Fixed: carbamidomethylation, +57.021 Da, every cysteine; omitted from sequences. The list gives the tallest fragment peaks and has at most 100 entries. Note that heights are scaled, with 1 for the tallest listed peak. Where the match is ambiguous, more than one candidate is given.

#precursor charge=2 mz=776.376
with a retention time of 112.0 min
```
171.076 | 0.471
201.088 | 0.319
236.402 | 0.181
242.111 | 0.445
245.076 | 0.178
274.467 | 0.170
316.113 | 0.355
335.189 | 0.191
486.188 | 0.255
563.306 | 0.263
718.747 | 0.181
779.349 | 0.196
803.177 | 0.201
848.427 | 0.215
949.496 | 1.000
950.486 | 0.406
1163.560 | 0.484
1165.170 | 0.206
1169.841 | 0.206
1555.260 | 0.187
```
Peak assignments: b2-H2O at 171.076, b3-H2O at 242.111, internal-ED at 245.076, internal-AED at 316.113, y3 at 335.189, b5-H2O at 486.188, y5 at 563.306, y8 at 848.427, y9 at 949.496, y11 at 1163.560
Rank 1: STAEDVTADVDLTSK
Estimated confidence: 90%
Runners-up: none found
Modified residues: none | Bond coverage: 5 of 14 | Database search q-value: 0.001 | Source protein: Uncharacterized protein (LOC112279263, A0A7I4DEZ7) | Protein positions: 35-49 | Organism: Physcomitrium patens

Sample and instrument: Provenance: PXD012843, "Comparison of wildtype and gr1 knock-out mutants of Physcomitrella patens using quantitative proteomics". Source organism: Physcomitrium patens. The sample: material: protonema; treatment: low light; mixed genotypes: wild type background (plastid roGFP2 sensor line) and gr1 knockout. Protein digestion was performed with trypsin. For these measurements the instrument was Q Exactive and fragmentation was done by HCD.